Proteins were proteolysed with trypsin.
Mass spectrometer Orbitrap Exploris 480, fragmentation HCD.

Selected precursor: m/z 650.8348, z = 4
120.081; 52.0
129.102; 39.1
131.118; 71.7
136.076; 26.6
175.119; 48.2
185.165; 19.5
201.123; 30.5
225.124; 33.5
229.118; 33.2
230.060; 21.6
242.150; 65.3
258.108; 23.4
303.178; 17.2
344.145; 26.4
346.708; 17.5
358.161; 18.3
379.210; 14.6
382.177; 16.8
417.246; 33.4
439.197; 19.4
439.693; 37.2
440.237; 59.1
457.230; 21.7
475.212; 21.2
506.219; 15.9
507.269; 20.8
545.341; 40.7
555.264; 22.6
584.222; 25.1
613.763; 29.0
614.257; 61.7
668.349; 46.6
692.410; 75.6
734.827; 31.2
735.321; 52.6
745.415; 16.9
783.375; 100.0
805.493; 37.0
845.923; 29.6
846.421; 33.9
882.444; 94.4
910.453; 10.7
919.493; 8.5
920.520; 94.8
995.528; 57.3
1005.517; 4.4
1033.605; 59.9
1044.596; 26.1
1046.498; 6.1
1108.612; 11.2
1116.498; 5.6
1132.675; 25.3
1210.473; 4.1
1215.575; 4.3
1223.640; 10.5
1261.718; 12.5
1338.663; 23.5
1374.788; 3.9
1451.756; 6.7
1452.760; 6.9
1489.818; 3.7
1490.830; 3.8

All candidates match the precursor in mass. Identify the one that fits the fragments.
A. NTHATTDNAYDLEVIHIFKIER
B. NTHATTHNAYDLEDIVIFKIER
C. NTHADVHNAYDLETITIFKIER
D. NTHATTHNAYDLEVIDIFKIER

NTHATTHNAYDLEVIDIFKIER, labeled D.

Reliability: 0.99
Fragment matches: 920.520 is y7 | 692.410 is y5 | 1033.605 is y8 | 120.081 is F immonium | 175.119 is y1 | 545.341 is y4 | 805.493 is y6 | 417.246 is y3 | 734.827 is b13^2 | 613.763 is b11^2 | 136.076 is Y immonium | 1132.675 is y9 | 457.230 is internal-DLEV | 439.197 is b8^2 | 358.161 is internal-DLE | 346.708 is y5^2 | 745.415 is y12^2 | 382.177 is b7^2 | 1261.718 is y10 | 919.493 is y15^2 | 1374.788 is y11 | 1490.830 is y12 13C | 1489.818 is y12